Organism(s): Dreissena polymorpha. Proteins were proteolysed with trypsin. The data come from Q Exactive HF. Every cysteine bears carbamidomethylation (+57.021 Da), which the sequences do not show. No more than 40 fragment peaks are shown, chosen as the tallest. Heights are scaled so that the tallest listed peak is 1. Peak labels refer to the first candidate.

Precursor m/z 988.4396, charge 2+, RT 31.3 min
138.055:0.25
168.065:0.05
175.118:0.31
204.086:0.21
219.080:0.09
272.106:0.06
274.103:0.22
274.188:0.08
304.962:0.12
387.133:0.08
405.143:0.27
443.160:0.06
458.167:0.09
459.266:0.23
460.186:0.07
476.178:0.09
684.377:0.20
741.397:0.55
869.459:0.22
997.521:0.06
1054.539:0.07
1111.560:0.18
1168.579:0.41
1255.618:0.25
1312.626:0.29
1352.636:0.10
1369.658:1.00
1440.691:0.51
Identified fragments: 175.118 y1 | 219.080 b2 | 272.106 b3-H2O | 274.103 internal SAD | 274.188 y2 | 387.133 b4-H2O | 405.143 b4 | 459.266 y4 | 684.377 y6 | 741.397 y7 | 869.459 y8 | 997.521 y9 | 1054.539 y10 | 1111.560 y11 | 1168.579 y12 | 1255.618 y13 | 1312.626 y14 | 1352.636 y15-NH3 | 1369.658 y15 | 1440.691 y16
Potential peptides:
#1 MSADMAGGSGGGQQGPQGQVR - 0.99
PTMs: none; Formula: C76H126N28O30S2; Intensity explained: 84%; Backbone bonds with an ion: 16 of 20; Source protein: Uncharacterized protein (DPMN_108715, A0A9D4K9F4); Residues: 731-751; Species: Dreissena polymorpha; Measured neutral mass: 1974.865 Da; Residues the ladder does not order: M1-S2, A3-D4, P16-Q17, G18-Q19